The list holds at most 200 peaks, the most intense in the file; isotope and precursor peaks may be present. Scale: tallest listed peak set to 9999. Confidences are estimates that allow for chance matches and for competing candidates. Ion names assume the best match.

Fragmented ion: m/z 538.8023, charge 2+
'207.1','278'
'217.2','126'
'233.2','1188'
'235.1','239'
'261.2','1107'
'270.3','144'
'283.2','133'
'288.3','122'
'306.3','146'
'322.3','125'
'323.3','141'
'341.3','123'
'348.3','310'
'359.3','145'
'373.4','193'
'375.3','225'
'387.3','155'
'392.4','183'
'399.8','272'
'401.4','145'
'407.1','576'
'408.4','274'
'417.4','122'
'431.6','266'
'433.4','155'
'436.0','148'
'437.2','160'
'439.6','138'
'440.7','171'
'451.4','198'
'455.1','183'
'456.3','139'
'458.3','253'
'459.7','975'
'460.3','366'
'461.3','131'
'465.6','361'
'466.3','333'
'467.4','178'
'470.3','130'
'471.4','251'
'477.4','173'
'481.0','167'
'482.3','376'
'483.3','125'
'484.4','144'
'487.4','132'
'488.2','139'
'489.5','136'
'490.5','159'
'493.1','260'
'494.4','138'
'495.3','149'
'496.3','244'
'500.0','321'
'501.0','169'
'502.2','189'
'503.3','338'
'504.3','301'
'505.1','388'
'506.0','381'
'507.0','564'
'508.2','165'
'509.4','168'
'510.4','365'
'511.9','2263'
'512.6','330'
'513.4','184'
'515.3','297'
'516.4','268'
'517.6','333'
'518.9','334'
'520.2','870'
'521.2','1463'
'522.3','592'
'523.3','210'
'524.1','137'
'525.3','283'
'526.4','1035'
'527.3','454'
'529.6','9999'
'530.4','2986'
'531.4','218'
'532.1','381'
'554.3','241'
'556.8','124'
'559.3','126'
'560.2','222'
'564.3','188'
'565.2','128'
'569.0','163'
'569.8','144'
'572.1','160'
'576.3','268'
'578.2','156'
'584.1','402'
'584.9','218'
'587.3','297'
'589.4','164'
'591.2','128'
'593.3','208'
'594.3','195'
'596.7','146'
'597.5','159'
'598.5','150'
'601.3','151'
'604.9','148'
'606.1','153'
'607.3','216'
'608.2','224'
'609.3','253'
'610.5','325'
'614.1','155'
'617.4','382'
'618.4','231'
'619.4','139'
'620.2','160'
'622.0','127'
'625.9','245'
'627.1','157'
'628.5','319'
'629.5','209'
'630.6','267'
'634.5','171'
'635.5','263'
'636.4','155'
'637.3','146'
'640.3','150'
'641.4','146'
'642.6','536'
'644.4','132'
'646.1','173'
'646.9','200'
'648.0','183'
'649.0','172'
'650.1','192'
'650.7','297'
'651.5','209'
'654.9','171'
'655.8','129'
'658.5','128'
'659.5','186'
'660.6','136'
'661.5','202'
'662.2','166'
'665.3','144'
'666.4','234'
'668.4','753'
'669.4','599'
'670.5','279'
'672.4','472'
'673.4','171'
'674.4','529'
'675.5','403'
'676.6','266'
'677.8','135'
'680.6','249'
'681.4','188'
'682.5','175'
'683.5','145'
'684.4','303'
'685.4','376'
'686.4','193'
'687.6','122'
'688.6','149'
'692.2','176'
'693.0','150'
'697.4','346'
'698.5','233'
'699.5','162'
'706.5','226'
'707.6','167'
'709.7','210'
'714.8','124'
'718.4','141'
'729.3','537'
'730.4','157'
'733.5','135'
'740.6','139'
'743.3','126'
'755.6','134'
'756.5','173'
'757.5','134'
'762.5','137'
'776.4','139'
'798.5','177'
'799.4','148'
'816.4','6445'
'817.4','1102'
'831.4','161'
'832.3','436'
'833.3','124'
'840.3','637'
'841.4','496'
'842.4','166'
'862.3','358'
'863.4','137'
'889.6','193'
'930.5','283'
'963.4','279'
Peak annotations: 233.2 -> a(2), 261.2 -> b(2), 348.3 -> b(3), 460.3 -> y(4), 461.3 -> y(4) iso1, 529.6 -> parent-H2O++, 617.4 -> b(6), 672.4 -> y(6), 673.4 -> y(6) iso1, 729.3 -> y(7), 730.4 -> y(7) iso1, 816.4 -> y(8), 817.4 -> y(8) iso1, 930.5 -> b(9), 963.4 -> y(9)
Peptide matches: {"IFSGPDTIVK": "99%"}
PTMs: none | Molecular formula: C50H81N11O15 | Error: -1.2 ppm | Order not fixed by the main ion series: P5-D6, T7-V9

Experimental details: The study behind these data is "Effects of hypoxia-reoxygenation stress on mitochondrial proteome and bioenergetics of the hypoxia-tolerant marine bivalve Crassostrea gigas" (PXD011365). The analysed material came from Magallana gigas. Sample conditions: material: gill mitochondria; extract: phosphoprotein-enriched mitochondrial proteins. The peptides result from digestion with trypsin. MS2 resolution: low (0.5 m/z tolerance).